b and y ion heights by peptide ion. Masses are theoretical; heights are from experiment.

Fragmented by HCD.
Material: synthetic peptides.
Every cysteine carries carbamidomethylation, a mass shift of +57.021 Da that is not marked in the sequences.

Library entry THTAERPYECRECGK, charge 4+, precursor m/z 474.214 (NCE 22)
147.113 1 y1,
239.114 20 b2,
340.162 2 b3,
348.675 3 b6++,
364.165 1 y3,
405.173 16 y6++,
452.205 2 y10+++,
493.208 1 y4,
495.219 1 y11+++,
510.897 1 b12+++,
518.898 10 y12+++,
540.241 1 b5,
543.254 10 b9++,
552.580 100 y13+++,
564.240 1 b13+++,
583.247 6 b14+++,
598.267 7 y14+++,
599.753 5 y9++,
742.324 1 y11++

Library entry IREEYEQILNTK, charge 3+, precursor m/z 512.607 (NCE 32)
147.113 6 y1,
238.147 1 y4++,
248.160 28 y2,
264.642 4 b4++,
270.192 6 b2,
294.689 1 y5++,
346.174 4 b5++,
362.203 40 y3,
399.235 8 b3,
410.695 11 b6++,
474.725 2 b7++,
475.287 82 y4,
528.278 100 b4,
531.267 2 b8++,
588.372 55 y5,
691.341 79 b5,
716.430 25 y6,
820.384 56 b6,
845.473 5 y7,
948.442 40 b7,
1061.526 4 b8

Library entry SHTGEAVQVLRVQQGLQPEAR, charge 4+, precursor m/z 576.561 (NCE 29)
175.119 8 y1,
225.098 17 b2,
236.629 18 y4++,
246.156 20 y2,
292.127 2 b6++,
326.146 5 b3,
341.661 7 b7++,
375.199 5 y3,
405.691 4 b8++,
455.225 7 b9++,
472.251 100 y4,
511.767 2 b10++,
511.943 2 b14+++,
512.210 7 b5,
530.950 5 b15+++,
583.247 43 b6,
589.817 4 b11++,
600.310 39 y5,
639.352 8 b12++,
641.355 6 y11++,
682.315 20 b7,
697.897 22 y12++,
703.381 17 b13++,
713.394 7 y6,
747.431 36 y13++,
767.410 7 b14++,
770.416 10 y7,
795.921 47 b15++,
810.374 11 b8,
811.460 37 y14++,
852.463 15 b16++,
909.442 4 b9,
916.492 3 b17++

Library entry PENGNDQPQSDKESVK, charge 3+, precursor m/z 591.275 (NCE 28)
147.113 14 y1,
227.103 38 b2,
246.181 2 y2,
295.679 5 y5++,
333.213 6 y3,
341.146 11 b3,
396.709 5 y7++,
398.167 2 b4,
462.256 4 y4,
509.264 67 y9++,
512.210 5 b5,
573.293 14 y10++,
590.351 5 y5,
627.237 28 b6,
630.807 5 y11++,
687.828 3 y12++,
705.378 5 y6,
716.339 18 y13++,
720.305 4 b13++,
755.295 24 b7,
763.821 3 b14++,
773.361 100 y14++,
792.410 22 y7,
813.356 4 b15++,
837.882 44 y15++,
920.468 6 y8,
1017.521 33 y9,
1182.466 3 b11

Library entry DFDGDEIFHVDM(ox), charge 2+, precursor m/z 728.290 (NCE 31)
166.053 91 y1,
263.103 100 b2,
281.080 10 y2,
378.130 20 b3,
517.208 39 y4,
664.276 34 y5,
679.221 13 b6,
777.360 16 y6,
906.403 13 y7,
1078.451 30 y9,
1193.478 41 y10

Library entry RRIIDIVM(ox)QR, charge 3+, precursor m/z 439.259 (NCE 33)
157.108 4 b2++,
175.119 12 y1,
213.650 2 b3++,
270.192 2 b4++,
275.144 1 y4++,
303.178 4 y2,
313.210 1 b2,
327.706 100 b5++,
384.248 11 b6++,
433.782 14 b7++,
450.213 6 y3,
507.300 2 b8++,
549.281 7 y4,
571.329 2 b9++,
580.334 2 y9++,
654.405 2 b5,
662.365 7 y5,
767.489 1 b6,
777.392 1 y6

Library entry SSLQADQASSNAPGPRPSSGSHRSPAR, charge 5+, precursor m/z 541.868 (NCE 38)
172.108 3 y3++,
175.071 13 b2,
175.119 36 y1,
288.155 4 b3,
343.209 5 y3,
362.204 3 y6++,
405.720 2 y7++,
416.214 13 b4,
430.241 11 y4,
434.231 3 y8++,
464.580 2 y13+++,
477.747 3 y9++,
483.587 13 y14+++,
487.251 9 b5,
515.938 91 y15+++,
539.617 30 y16+++,
569.789 14 y11++,
577.631 38 y17+++,
602.278 10 b6,
606.642 71 y18+++,
635.653 100 y19+++,
659.332 38 y20+++,
702.018 5 y21+++,
730.337 7 b7,
740.360 6 y22+++,
764.039 4 y23+++,
773.403 5 y15++,
801.374 3 b8,
865.943 3 y17++